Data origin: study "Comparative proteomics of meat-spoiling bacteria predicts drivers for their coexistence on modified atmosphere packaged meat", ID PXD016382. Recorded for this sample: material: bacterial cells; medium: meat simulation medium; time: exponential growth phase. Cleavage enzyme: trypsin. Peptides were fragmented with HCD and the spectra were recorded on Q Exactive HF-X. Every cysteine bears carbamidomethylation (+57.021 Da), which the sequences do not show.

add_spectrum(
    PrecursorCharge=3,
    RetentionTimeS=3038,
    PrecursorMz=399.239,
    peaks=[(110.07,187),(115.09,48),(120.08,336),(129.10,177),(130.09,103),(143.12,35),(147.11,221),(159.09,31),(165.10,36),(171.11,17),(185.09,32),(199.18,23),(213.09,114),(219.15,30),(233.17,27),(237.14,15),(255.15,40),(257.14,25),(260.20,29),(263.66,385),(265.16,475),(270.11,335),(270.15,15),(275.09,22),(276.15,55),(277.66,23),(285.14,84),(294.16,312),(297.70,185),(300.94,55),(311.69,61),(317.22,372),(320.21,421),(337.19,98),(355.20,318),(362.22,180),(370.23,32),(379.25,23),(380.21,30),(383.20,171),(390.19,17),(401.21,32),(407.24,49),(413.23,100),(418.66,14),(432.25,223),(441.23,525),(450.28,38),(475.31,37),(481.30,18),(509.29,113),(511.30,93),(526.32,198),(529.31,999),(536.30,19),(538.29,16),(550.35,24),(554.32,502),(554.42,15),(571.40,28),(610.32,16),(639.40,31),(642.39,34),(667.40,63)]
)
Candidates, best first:
- GVHFILPN[Deamidated]GIK (99%)
Modified residues: deamidation on N8 | Calculated mass: 1194.6761 Da | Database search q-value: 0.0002 | Protein's organism: Carnobacterium divergens | Observed mass: 1194.695 Da
Annotation: 110.07: imm. H | 120.08: imm. F | 129.10: a(2) | 130.09: y(1)-17 | 143.12: int(GI-28) | 147.11: y(1) | 171.11: int(GI) | 185.09: int(PN[Deamidated]-28) | 213.09: int(PN[Deamidated]) | 237.14: int(VH) | 257.14: int(HF-28) | 260.20: y(2) | 265.16: y(5)^2 | 270.11: int(PN[Deamidated]G) | 276.15: b(3)-18 | 277.66: b(5)^2 | 285.14: int(HF) | 294.16: b(3) | 317.22: y(3) | 383.20: int(LPN[Deamidated]G) | 413.23: a(4) | 432.25: y(4) | 441.23: b(4) | 526.32: a(5) | 529.31: y(5) | 536.30: b(5)-18 | 554.32: b(5) | 639.40: a(6) | 642.39: y(6) | 667.40: b(6)